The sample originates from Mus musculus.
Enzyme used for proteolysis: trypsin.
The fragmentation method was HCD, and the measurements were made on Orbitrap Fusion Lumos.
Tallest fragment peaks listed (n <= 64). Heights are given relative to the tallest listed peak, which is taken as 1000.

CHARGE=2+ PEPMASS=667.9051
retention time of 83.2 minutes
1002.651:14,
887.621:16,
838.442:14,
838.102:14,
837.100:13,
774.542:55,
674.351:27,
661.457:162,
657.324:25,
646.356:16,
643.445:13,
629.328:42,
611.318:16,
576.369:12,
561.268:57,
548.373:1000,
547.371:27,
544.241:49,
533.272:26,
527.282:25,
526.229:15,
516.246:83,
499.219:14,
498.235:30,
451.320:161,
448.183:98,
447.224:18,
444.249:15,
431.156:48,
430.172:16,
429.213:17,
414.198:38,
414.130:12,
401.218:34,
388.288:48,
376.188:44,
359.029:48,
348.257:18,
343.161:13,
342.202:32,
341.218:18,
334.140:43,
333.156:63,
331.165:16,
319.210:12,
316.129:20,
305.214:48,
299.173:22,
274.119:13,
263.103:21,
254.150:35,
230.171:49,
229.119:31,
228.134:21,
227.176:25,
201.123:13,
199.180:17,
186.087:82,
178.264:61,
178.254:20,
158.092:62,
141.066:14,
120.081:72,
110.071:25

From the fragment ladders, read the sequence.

Precursor at m/z 667.9051 and 2+, hence neutral mass 1333.796 Da.

With water plus a proton (19.018) as the starting point, the y ladder from the C-terminus reads:
y1 451.320: +432.302 = K(+304.21)
y2 548.373: +97.053 = P
y3 661.457: +113.084 = L/I
y4 774.542: +113.085 = L/I
y5 887.621: +113.079 = L/I
y6 1002.651: +115.030 = D
What is left from the last y ion to MH+: 332.15 = a gap (residues unknown)

b series, reading in from the N-terminus, initial value a proton (1.007):
b2 186.087: +185.080 = a gap consistent with A + N, or G + Q
b3 333.156: +147.069 = F
b4 448.183: +115.027 = D
b5 561.268: +113.085 = L/I
b6 674.351: +113.083 = L/I
Going from the last b ion to the whole peptide (MH+ minus water): 642.44 = a gap (residues unknown)

That gives [gap 185.080]FDLLLPK(+304.21); these steps do not settle the rest. Any L could be I.

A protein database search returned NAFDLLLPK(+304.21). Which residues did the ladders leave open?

- NA: calculated 185.080, observed 185.080
The peptide's calculated mass is 1333.793 Da.

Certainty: very strong
Fragment annotation: 451.320 is y1, 548.373 is y2, 661.457 is y3, 774.542 is y4, 887.621 is y5, 1002.651 is y6, 186.087 is b2, 333.156 is b3, 448.183 is b4, 561.268 is b5, 674.351 is b6, 643.445 is y3-H2O, 316.129 is b3-NH3, 430.172 is b4-H2O, 431.156 is b4-NH3, 544.241 is b5-NH3, 657.324 is b6-NH3, 158.092 is a2, 533.272 is a5, 646.356 is a6, 199.180 is int LL-CO, 201.123 is int DL-CO, 227.176 is int LL, 229.119 is int DL, 263.103 is int FD, 334.140 is int AFD, 342.202 is int DLL, 376.188 is int FDL, 447.224 is int AFDL, 120.081 is immonium F, 305.214 is whole tag